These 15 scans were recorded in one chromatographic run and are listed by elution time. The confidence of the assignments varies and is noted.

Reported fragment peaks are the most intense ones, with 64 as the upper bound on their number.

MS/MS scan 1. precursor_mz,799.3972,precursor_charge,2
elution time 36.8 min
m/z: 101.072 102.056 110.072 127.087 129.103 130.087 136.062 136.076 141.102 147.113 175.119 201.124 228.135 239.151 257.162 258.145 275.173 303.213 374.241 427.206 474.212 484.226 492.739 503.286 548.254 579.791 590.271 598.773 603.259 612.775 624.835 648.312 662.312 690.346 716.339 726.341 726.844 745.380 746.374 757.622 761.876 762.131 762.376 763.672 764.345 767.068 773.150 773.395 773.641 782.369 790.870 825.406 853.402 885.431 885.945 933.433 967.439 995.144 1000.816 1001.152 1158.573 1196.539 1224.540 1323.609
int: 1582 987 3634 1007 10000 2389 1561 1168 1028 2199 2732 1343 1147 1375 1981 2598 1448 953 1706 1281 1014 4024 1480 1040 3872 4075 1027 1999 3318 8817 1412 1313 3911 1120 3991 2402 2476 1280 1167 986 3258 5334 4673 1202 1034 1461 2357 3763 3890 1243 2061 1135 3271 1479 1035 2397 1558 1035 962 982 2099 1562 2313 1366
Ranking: {"RM[+57.0215]EELHNQEVQK": "30%", "RME[+57.0215]ELHNQEVQK": "25%", "[+57.0215]-RMEELHNQEVQK": "10%", "something unlisted": "35%"}
These differ only in where the modification sits.
Measured neutral mass: 1596.780 Da
Peak labels under the best match:
| m/z | ion |
|---|---|
| 147.11 | y1 |
| 275.17 | y2 |
| 374.24 | y3 |
| 503.29 | y4 |
| 745.38 | y6 |
| 474.21 | b3 |
| 603.26 | b4 |
| 716.34 | b5 |
| 853.40 | b6 |
| 427.21 | b6^2 |
| 967.44 | b7 |
| 484.23 | b7^2 |
| 548.25 | b8^2 |
| 1224.54 | b9 |
| 612.78 | b9^2 |
| 1323.61 | b10 |
| 662.31 | b10^2 |
| 726.34 | b11^2 |
| 129.10 | y1-H2O |
| 130.09 | y1-NH3 |
| 257.16 | y2-H2O |
| 258.15 | y2-NH3 |
| 825.41 | a6 |
| 790.87 | precursor-NH3^2 |
| 228.14 | internal-VQ |
| 101.07 | imm(Q) |
| 102.06 | imm(E) |
| 110.07 | imm(H) |
| 726.84 | b11^2 M+1 |

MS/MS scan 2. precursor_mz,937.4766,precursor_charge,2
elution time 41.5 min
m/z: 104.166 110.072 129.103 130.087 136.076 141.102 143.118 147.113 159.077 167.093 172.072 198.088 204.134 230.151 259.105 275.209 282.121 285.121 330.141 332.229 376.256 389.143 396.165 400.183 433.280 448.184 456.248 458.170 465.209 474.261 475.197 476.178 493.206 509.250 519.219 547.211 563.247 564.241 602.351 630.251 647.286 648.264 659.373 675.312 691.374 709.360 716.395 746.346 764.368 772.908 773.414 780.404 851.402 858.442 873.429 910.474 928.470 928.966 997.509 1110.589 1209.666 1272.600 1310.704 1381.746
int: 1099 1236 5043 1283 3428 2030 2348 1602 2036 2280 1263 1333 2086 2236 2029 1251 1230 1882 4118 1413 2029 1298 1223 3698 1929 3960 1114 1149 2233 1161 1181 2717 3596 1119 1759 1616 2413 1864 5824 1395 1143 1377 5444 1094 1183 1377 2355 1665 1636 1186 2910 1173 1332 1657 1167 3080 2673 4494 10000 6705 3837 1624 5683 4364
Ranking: {"ASGNYATVISH[+57.0215]NPETKK": "65%", "ASGNYATVISHNPETK[+57.0215]K": "5%", "something unlisted": "30%"}
These differ only in where the modification sits.
Measured neutral mass: 1872.939 Da
Peak labels under the best match:
| m/z | ion |
|---|---|
| 147.11 | y1 |
| 275.21 | y2 |
| 376.26 | y3 |
| 602.35 | y5 |
| 716.40 | y6 |
| 910.47 | y7 |
| 997.51 | y8 |
| 1110.59 | y9 |
| 1209.67 | y10 |
| 1310.70 | y11 |
| 1381.75 | y12 |
| 691.37 | y12^2 |
| 772.91 | y13^2 |
| 858.44 | y15^2 |
| 159.08 | b2 |
| 330.14 | b4 |
| 493.21 | b5 |
| 564.24 | b6 |
| 1272.60 | b12 |
| 129.10 | y1-H2O |
| 130.09 | y1-NH3 |
| 198.09 | b3-H2O |
| 475.20 | b5-H2O |
| 476.18 | b5-NH3 |
| 547.21 | b6-NH3 |
| 648.26 | b7-NH3 |
| 746.35 | b8-H2O |
| 465.21 | a5 |
| 928.47 | precursor-H2O^2 |
| 928.97 | precursor-NH3^2 |
| 172.07 | internal-GN |
| 230.15 | internal-TK |
| 259.11 | internal-SGN |
| 282.12 | internal-SH[+57.0215] |
| 396.17 | internal-SH[+57.0215]N |
| 456.25 | internal-PETK |
| 509.25 | internal-ISH[+57.0215]N |
| 110.07 | imm(H) |
| 136.08 | imm(Y) |

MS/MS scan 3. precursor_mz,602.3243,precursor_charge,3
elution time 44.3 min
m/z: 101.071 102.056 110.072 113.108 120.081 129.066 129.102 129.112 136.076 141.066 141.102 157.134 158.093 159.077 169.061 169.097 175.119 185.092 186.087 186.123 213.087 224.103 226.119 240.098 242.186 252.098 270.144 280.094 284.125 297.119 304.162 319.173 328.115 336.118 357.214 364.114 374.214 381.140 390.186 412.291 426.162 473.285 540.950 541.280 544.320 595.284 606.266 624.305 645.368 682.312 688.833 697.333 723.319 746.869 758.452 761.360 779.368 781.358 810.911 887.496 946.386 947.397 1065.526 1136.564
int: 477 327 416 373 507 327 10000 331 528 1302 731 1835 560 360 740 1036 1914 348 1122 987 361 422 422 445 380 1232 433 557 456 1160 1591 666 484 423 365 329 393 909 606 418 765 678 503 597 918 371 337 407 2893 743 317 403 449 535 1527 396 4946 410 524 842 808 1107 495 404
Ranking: {"AIKVEQATK[+57.0215]PSFESGR": "75%", "something unlisted": "25%"}
Measured neutral mass: 1803.951 Da
Peak labels:
| m/z | ion |
|---|---|
| 175.12 | y1 |
| 319.17 | y3 |
| 595.28 | y5 |
| 682.31 | y6 |
| 779.37 | y7 |
| 390.19 | y7^2 |
| 1065.53 | y9 |
| 1136.56 | y10 |
| 697.33 | y12^2 |
| 746.87 | y13^2 |
| 810.91 | y14^2 |
| 540.95 | y14^3 |
| 412.29 | b4 |
| 158.09 | y1-NH3 |
| 761.36 | y7-H2O |
| 624.31 | y11-NH3^2 |
| 688.83 | y12-NH3^2 |
| 157.13 | a2 |
| 357.21 | internal-KVE |
| 101.07 | imm(Q) |
| 102.06 | imm(E) |
| 120.08 | imm(F) |
| 129.11 | imm(R) |
| 541.28 | y14^3 M+1 |

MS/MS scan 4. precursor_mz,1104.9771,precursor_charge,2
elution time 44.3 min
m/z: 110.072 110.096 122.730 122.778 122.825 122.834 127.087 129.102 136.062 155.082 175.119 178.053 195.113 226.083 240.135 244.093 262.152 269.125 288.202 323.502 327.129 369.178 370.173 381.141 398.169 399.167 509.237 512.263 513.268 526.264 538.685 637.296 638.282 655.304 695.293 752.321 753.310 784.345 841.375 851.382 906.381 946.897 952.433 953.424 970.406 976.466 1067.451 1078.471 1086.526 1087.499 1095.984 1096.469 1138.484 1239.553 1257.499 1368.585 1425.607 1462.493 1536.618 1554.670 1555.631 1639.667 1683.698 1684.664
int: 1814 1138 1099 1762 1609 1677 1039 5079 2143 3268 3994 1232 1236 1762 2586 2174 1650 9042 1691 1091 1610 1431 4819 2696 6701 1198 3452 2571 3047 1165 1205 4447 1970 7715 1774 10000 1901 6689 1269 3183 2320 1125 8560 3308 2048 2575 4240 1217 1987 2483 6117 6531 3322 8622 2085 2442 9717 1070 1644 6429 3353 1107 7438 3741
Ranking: {"[+26.0157]-AGNEKEEGETADTVGC[+57.0215]C[+57.0215]SLR": "90%"}
Protein: DNA topoisomerase 1 (TOP1, P11387); Protein positions: 489-508; Measured neutral mass: 2207.940 Da; Order not fixed by the main ion series: A1-G2, C16-S18
Peak labels:
| m/z | ion |
|---|---|
| 175.12 | y1 |
| 288.20 | y2 |
| 695.29 | y5 |
| 752.32 | y6 |
| 851.38 | y7 |
| 952.43 | y8 |
| 1067.45 | y9 |
| 1138.48 | y10 |
| 1239.55 | y11 |
| 1368.59 | y12 |
| 1425.61 | y13 |
| 1554.67 | y14 |
| 1683.70 | y15 |
| 906.38 | y16^2 |
| 155.08 | b2 |
| 269.13 | b3 |
| 398.17 | b4 |
| 526.26 | b5 |
| 655.30 | b6 |
| 784.35 | b7 |
| 841.38 | b8 |
| 970.41 | b9 |
| 1257.50 | b12 |
| 1536.62 | y14-H2O |
| 381.14 | b4-NH3 |
| 509.24 | b5-NH3 |
| 637.30 | b6-H2O |
| 638.28 | b6-NH3 |
| 127.09 | a2 |
| 370.17 | a4 |
| 1095.98 | precursor-H2O^2 |
| 1096.47 | precursor-NH3^2 |
| 226.08 | internal-NE-H2O |
| 244.09 | internal-NE |

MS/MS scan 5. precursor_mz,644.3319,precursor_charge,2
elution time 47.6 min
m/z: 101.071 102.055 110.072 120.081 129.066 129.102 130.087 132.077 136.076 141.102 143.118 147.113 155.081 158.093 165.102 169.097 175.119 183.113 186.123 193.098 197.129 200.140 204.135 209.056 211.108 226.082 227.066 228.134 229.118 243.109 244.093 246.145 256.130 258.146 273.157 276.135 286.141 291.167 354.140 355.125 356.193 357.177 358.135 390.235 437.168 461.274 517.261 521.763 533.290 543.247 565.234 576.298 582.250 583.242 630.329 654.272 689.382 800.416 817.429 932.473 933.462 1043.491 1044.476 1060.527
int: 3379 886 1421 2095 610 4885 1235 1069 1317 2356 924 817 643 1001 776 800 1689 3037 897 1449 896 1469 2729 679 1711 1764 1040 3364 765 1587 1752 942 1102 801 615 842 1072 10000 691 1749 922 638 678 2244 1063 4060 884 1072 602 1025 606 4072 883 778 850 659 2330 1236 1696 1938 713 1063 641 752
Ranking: unassigned
Measured neutral mass: 1286.649 Da

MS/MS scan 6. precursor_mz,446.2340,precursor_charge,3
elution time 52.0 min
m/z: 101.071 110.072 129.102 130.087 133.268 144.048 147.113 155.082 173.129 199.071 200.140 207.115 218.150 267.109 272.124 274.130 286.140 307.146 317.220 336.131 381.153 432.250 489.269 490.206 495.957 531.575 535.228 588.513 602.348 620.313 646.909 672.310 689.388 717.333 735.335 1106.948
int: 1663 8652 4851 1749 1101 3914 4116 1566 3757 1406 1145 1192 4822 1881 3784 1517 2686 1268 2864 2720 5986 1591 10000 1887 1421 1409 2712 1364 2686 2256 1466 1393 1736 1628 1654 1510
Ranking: {"[+57.0215]-GEHPGLSIGDVAK": "60%", "GEH[+57.0215]PGLSIGDVAK": "10%", "something unlisted": "30%"}
These differ only in where the modification sits.
Measured neutral mass: 1335.680 Da
Peak labels under the best match:
| m/z | ion |
|---|---|
| 147.11 | y1 |
| 218.15 | y2 |
| 317.22 | y3 |
| 432.25 | y4 |
| 489.27 | y5 |
| 602.35 | y6 |
| 689.39 | y7 |
| 381.15 | b3 |
| 535.23 | b5 |
| 129.10 | y1-H2O |
| 130.09 | y1-NH3 |
| 200.14 | y2-H2O |
| 717.33 | b7-H2O |
| 155.08 | internal-PG |
| 267.11 | internal-EH |
| 272.12 | internal-GDV |
| 286.14 | internal-IGD |
| 110.07 | imm(H) |

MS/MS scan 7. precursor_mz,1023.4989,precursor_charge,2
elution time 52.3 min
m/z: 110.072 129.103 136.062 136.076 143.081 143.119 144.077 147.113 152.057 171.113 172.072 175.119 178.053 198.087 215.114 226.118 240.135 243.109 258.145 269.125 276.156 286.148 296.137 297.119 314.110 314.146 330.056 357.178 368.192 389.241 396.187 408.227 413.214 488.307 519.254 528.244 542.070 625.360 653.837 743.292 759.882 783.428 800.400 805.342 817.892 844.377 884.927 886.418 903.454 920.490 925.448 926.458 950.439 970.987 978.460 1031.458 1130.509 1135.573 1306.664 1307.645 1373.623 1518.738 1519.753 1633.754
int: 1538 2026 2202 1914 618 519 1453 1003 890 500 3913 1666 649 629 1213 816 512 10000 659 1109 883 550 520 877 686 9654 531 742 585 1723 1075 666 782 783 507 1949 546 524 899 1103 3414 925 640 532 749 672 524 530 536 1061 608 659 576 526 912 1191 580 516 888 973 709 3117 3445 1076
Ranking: {"[+57.0215]-GGAAVDPDSGLEHSAHVLEK": "70%", "something unlisted": "30%"}
Measured neutral mass: 2044.983 Da
Peak labels:
| m/z | ion |
|---|---|
| 147.11 | y1 |
| 276.16 | y2 |
| 389.24 | y3 |
| 488.31 | y4 |
| 625.36 | y5 |
| 783.43 | y7 |
| 920.49 | y8 |
| 1306.66 | y12 |
| 653.84 | y12^2 |
| 1518.74 | y14 |
| 759.88 | y14^2 |
| 1633.75 | y15 |
| 172.07 | b2 |
| 243.11 | b3 |
| 314.15 | b4 |
| 413.21 | b5 |
| 528.24 | b6 |
| 950.44 | b19^2 |
| 129.10 | y1-H2O |
| 258.15 | y2-H2O |
| 903.45 | y8-NH3 |
| 296.14 | b4-H2O |
| 144.08 | a2 |
| 215.11 | a3 |
| 286.15 | a4 |
| 143.08 | internal-AA |
| 143.12 | internal-AV-CO |
| 171.11 | internal-AV |
| 357.18 | internal-AAVD |
| 110.07 | imm(H) |
| 1519.75 | y14 M+1 |

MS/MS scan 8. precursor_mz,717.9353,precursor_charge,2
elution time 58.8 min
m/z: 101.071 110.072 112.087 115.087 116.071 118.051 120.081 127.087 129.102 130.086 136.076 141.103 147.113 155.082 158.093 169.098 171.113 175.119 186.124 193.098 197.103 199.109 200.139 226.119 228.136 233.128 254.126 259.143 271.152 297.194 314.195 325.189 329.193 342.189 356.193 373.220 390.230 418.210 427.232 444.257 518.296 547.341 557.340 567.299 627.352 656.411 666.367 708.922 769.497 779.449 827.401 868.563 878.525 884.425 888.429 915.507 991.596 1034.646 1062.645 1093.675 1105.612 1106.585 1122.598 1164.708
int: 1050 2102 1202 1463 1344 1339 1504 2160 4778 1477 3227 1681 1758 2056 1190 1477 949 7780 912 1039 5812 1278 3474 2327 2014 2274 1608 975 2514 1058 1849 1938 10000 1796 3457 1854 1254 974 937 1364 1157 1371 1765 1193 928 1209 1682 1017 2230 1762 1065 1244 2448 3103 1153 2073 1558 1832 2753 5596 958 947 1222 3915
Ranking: {"[+57.0215]-GRAPQVLVLAPTR": "75%", "something unlisted": "25%"}
Measured neutral mass: 1433.856 Da
Peak labels:
| m/z | ion |
|---|---|
| 175.12 | y1 |
| 373.22 | y3 |
| 444.26 | y4 |
| 557.34 | y5 |
| 656.41 | y6 |
| 769.50 | y7 |
| 868.56 | y8 |
| 1093.68 | y10 |
| 547.34 | y10^2 |
| 1164.71 | y11 |
| 271.15 | b2 |
| 342.19 | b3 |
| 567.30 | b5 |
| 666.37 | b6 |
| 779.45 | b7 |
| 390.23 | b7^2 |
| 878.53 | b8 |
| 991.60 | b9 |
| 1062.65 | b10 |
| 158.09 | y1-NH3 |
| 259.14 | y2-NH3 |
| 356.19 | y3-NH3 |
| 427.23 | y4-NH3 |
| 254.13 | b2-NH3 |
| 314.20 | a3 |
| 1034.65 | a10 |
| 708.92 | precursor-H2O^2 |
| 141.10 | internal-AP-CO |
| 169.10 | internal-AP |
| 171.11 | internal-PT-CO |
| 199.11 | internal-PT |
| 200.14 | internal-QV-CO |
| 226.12 | internal-PQ |
| 228.14 | internal-QV |
| 325.19 | internal-PQV |
| 101.07 | imm(Q) |
| 112.09 | imm(R-NH3) |

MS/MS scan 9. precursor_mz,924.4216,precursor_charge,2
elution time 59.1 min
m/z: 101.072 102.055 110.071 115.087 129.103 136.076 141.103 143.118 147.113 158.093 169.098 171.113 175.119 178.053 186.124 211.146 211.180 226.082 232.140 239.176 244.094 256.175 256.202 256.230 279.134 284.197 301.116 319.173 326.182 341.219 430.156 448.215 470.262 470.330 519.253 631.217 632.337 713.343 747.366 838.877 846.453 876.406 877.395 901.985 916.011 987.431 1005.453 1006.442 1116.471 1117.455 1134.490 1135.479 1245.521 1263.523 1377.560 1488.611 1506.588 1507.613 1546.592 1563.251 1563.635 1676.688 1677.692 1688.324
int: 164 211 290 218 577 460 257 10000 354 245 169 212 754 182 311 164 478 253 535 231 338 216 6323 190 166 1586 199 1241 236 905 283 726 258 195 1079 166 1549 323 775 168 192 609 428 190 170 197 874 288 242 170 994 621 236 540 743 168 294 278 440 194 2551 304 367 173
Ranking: {"NDAKNAVEEYVYEM[+15.9949]R via the M+1 peak": "60%", "something unlisted": "40%"}
Measured neutral mass: 1846.829 Da (M+1 peak)
Peak labels:
| m/z | ion |
|---|---|
| 175.12 | y1 |
| 713.34 | y5 |
| 876.41 | y6 |
| 1005.45 | y7 |
| 301.12 | b3 |
| 1134.49 | b10 |
| 158.09 | y1-NH3 |
| 987.43 | y7-H2O |
| 1116.47 | y8-H2O |
| 1117.46 | y8-NH3 |
| 102.06 | imm(E) |
| 136.08 | imm(Y) |

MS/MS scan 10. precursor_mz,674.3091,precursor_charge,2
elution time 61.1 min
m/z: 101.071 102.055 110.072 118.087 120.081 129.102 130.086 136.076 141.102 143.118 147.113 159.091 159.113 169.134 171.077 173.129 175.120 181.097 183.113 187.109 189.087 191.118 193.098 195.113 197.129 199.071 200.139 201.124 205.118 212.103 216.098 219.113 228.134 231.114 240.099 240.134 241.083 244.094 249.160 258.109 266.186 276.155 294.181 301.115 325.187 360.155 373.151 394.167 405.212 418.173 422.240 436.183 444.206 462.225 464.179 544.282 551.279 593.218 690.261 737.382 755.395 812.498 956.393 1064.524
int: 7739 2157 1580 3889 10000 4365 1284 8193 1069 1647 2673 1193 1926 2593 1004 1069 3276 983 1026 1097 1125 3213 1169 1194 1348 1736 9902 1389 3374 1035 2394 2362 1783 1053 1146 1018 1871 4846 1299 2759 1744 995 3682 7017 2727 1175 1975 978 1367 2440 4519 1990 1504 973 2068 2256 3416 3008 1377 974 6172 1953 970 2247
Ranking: {"[+57.0215]-ADGYEPPVQESV": "75%", "something unlisted": "25%"}
Measured neutral mass: 1346.604 Da
Peak labels:
| m/z | ion |
|---|---|
| 118.09 | y1 |
| 205.12 | y2 |
| 462.23 | y4 |
| 755.40 | y7 |
| 244.09 | b2 |
| 301.12 | b3 |
| 464.18 | b4 |
| 593.22 | b5 |
| 187.11 | y2-H2O |
| 444.21 | y4-H2O |
| 737.38 | y7-H2O |
| 101.07 | a1 |
| 216.10 | a2 |
| 436.18 | a4 |
| 294.18 | internal-PPV |
| 325.19 | internal-PVQ |
| 422.24 | internal-PPVQ |
| 551.28 | internal-PPVQE |
| 102.06 | imm(E) |
| 136.08 | imm(Y) |

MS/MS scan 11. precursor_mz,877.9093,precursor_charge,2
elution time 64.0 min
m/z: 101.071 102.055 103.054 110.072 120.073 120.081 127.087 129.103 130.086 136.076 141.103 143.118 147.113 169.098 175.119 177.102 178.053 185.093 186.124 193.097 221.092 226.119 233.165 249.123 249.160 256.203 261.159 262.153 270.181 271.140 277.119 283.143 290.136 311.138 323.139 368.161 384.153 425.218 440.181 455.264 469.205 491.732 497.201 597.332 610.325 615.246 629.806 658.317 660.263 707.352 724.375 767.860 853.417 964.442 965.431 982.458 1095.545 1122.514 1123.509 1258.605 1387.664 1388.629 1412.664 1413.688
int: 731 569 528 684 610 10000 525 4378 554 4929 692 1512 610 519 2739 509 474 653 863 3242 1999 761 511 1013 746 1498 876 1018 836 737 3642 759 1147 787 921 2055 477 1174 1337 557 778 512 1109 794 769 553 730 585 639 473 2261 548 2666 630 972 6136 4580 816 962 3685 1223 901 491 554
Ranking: {"GYFEYIEENK[+57.0215]YSR": "90%"}
Protein: Heterogeneous nuclear ribonucleoprotein U (HNRNPU, Q00839); Protein positions: 256-268; Measured neutral mass: 1753.804 Da; Order not fixed by the main ion series: G1-Y2
Peak labels:
| m/z | ion |
|---|---|
| 175.12 | y1 |
| 262.15 | y2 |
| 425.22 | y3 |
| 610.33 | y4 |
| 724.38 | y5 |
| 853.42 | y6 |
| 982.46 | y7 |
| 491.73 | y7^2 |
| 1095.55 | y8 |
| 1258.61 | y9 |
| 629.81 | y9^2 |
| 1387.66 | y10 |
| 767.86 | y11^2 |
| 221.09 | b2 |
| 368.16 | b3 |
| 497.20 | b4 |
| 660.26 | b5 |
| 707.35 | y5-NH3 |
| 964.44 | y7-H2O |
| 965.43 | y7-NH3 |
| 193.10 | a2 |
| 469.21 | a4 |
| 249.12 | internal-FE-CO |
| 277.12 | internal-FE |
| 283.14 | internal-YF-CO |
| 311.14 | internal-YF |
| 440.18 | internal-YFE |
| 102.06 | imm(E) |
| 120.08 | imm(F) |
| 136.08 | imm(Y) |

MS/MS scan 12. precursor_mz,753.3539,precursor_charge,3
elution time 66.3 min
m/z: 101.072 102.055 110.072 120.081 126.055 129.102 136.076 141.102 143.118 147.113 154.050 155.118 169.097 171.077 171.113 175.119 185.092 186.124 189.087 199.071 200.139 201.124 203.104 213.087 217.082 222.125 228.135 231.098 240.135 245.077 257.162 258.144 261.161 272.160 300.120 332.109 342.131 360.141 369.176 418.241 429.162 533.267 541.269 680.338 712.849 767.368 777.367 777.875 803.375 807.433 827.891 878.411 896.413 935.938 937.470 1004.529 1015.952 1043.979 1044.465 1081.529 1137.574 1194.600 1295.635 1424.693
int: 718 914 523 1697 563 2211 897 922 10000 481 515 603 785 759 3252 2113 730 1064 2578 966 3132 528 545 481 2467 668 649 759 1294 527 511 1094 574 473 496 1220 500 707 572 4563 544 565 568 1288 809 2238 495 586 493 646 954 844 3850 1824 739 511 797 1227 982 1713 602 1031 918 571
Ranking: {"GLSEDTTEETLK[+58.0055]ESFDGSVR": "35%", "something unlisted": "65%"}
Measured neutral mass: 2257.040 Da
Peak labels:
| m/z | ion |
|---|---|
| 175.12 | y1 |
| 418.24 | y4 |
| 533.27 | y5 |
| 680.34 | y6 |
| 767.37 | y7 |
| 896.41 | y8 |
| 777.88 | y13^2 |
| 1044.47 | y18^2 |
| 171.11 | b2 |
| 258.14 | b3 |
| 257.16 | y2-NH3 |
| 240.14 | b3-H2O |
| 369.18 | b4-H2O |
| 143.12 | a2 |
| 185.09 | internal-TT-H2O |
| 189.09 | internal-SE-CO |
| 199.07 | internal-SE-H2O |
| 201.12 | internal-LS |
| 203.10 | internal-TT |
| 213.09 | internal-TE-H2O |
| 217.08 | internal-SE |
| 231.10 | internal-TE |
| 245.08 | internal-ED |
| 332.11 | internal-SED |
| 342.13 | internal-TEE-H2O |
| 360.14 | internal-TEE |
| 102.06 | imm(E) |
| 120.08 | imm(F) |

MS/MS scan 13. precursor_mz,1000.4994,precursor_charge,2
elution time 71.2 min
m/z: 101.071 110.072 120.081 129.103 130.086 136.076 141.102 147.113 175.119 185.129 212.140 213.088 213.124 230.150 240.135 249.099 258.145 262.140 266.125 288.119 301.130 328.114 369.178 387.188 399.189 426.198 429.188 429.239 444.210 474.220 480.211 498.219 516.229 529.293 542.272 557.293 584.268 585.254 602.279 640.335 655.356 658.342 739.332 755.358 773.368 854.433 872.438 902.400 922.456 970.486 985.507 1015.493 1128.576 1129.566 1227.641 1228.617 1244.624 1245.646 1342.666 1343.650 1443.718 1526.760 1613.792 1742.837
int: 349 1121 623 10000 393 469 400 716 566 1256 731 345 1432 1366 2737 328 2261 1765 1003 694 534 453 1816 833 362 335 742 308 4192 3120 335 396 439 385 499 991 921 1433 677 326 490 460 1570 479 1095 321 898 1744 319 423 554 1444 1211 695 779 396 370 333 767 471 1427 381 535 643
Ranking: {"[+57.0215]-VTEGLTDVILYHQPDDK": "85%", "something unlisted": "15%"}
Protein: Heterogeneous nuclear ribonucleoprotein Q (SYNCRIP, O60506); Protein positions: 266-282; Measured neutral mass: 1998.984 Da; Order not fixed by the main ion series: P14-D15
Peak labels:
| m/z | ion |
|---|---|
| 147.11 | y1 |
| 262.14 | y2 |
| 474.22 | y4 |
| 602.28 | y5 |
| 739.33 | y6 |
| 902.40 | y7 |
| 1015.49 | y8 |
| 1128.58 | y9 |
| 1227.64 | y10 |
| 1342.67 | y11 |
| 1443.72 | y12 |
| 922.46 | y16^2 |
| 258.15 | b2 |
| 387.19 | b3 |
| 444.21 | b4 |
| 557.29 | b5 |
| 658.34 | b6 |
| 773.37 | b7 |
| 872.44 | b8 |
| 130.09 | y1-NH3 |
| 584.27 | y5-H2O |
| 585.25 | y5-NH3 |
| 240.14 | b2-H2O |
| 369.18 | b3-H2O |
| 426.20 | b4-H2O |
| 640.34 | b6-H2O |
| 755.36 | b7-H2O |
| 854.43 | b8-H2O |
| 129.10 | a1 |
| 230.15 | a2 |
| 213.09 | internal-PD |
| 266.13 | internal-HQ |
| 288.12 | internal-TEG |
| 301.13 | internal-YH |
| 328.11 | internal-PDD |
| 429.19 | internal-YHQ |
| 542.27 | internal-LYHQ |
| 101.07 | imm(Q) |
| 110.07 | imm(H) |
| 136.08 | imm(Y) |

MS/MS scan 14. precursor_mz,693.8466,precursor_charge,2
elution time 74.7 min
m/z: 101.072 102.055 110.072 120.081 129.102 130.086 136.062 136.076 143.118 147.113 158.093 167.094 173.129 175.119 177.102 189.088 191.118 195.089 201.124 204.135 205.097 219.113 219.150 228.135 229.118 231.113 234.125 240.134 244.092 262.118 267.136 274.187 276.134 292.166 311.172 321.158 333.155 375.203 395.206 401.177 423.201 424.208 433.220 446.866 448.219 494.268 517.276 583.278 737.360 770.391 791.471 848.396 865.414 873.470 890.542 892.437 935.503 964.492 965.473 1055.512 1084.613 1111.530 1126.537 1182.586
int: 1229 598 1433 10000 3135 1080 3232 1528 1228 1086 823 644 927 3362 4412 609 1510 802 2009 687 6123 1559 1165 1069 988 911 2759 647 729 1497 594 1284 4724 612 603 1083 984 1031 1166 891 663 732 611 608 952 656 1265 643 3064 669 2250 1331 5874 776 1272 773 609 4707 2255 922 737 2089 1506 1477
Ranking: unidentified
Measured neutral mass: 1385.679 Da

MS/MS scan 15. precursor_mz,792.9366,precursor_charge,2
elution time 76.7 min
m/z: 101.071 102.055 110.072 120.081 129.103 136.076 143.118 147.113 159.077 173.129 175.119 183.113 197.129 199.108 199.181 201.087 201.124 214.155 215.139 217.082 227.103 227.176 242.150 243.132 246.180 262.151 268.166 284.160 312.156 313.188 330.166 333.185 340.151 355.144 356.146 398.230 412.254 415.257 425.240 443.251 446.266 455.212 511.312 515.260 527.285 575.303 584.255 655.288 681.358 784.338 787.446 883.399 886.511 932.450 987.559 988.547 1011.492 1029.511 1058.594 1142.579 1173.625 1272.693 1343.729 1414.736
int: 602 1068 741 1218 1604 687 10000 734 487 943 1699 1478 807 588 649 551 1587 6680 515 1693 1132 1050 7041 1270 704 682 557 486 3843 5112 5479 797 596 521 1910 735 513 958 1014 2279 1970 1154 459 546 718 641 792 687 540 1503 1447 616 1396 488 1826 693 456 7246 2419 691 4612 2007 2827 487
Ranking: {"[+57.0215]-LAAVDATVNQVLASR": "65%", "something unlisted": "35%"}
Measured neutral mass: 1583.859 Da
Peak labels:
| m/z | ion |
|---|---|
| 175.12 | y1 |
| 262.15 | y2 |
| 333.19 | y3 |
| 787.45 | y7 |
| 886.51 | y8 |
| 987.56 | y9 |
| 1058.59 | y10 |
| 1173.63 | y11 |
| 1272.69 | y12 |
| 1343.73 | y13 |
| 242.15 | b2 |
| 313.19 | b3 |
| 412.25 | b4 |
| 527.29 | b5 |
| 681.36 | b7-H2O |
| 143.12 | a1 |
| 214.16 | a2 |
| 159.08 | internal-AS |
| 173.13 | internal-TV-CO |
| 183.11 | internal-TV-H2O |
| 201.12 | internal-TV |
| 101.07 | imm(Q) |

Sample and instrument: Species in the dataset: Escherichia coli and Homo sapiens. The study presents Orthogonal Organic Phase Separation (OOPS), a method that enriches RNA-binding proteins from the interface of an acid guanidinium-phenol-chloroform extraction, for proteomics. It is applied to human cell lines and E. coli, including UV-crosslinked versus non-crosslinked samples and a cell-cycle arrest model. UV crosslinking of cells, OOPS interface enrichment of RNA-protein complexes, RNase release of proteins, tryptic digestion; nanoLC C18 50 cm, data-dependent top-20 HCD on Q Exactive (HEK293) or Orbitrap Lumos. For digestion, trypsin was used. Which fragmentation method? HCD.